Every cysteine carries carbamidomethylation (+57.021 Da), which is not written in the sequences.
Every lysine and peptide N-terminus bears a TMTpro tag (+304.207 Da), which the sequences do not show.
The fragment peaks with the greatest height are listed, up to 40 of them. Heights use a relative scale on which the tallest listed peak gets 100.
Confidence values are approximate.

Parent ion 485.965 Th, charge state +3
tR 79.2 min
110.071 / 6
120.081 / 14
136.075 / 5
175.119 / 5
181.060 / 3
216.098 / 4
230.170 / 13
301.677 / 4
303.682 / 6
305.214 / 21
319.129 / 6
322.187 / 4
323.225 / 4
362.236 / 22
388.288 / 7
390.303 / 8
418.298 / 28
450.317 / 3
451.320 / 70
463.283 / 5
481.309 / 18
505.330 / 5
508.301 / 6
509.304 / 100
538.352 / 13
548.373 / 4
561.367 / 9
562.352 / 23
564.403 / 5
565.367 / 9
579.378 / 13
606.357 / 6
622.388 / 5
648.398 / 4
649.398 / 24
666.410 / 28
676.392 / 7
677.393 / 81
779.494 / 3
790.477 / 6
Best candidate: GFPALSQK, 0.99
Matched intensity: 73%
Bonds covered: 7 of 7
Observed mass: 1454.873 Da
Residues the ladder does not order: none
What each peak is: imm(F) (120.081) | internal SQ (216.098) | intact tag (305.214) | b1 (362.236) | y1 (451.320) | a2 (481.309) | b2 (509.304) | y2-H2O (561.367) | y2-NH3 (562.352) | y2 (579.378) | b3 (606.357) | y3-H2O (648.398) | a4 (649.398) | y3 (666.410) | b4 (677.393) | y4 (779.494) | b5 (790.477)

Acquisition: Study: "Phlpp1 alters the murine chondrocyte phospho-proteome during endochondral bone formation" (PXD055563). Sample origin: Mus musculus. The digestion used trypsin. Acquisition was done on Orbitrap Fusion Lumos.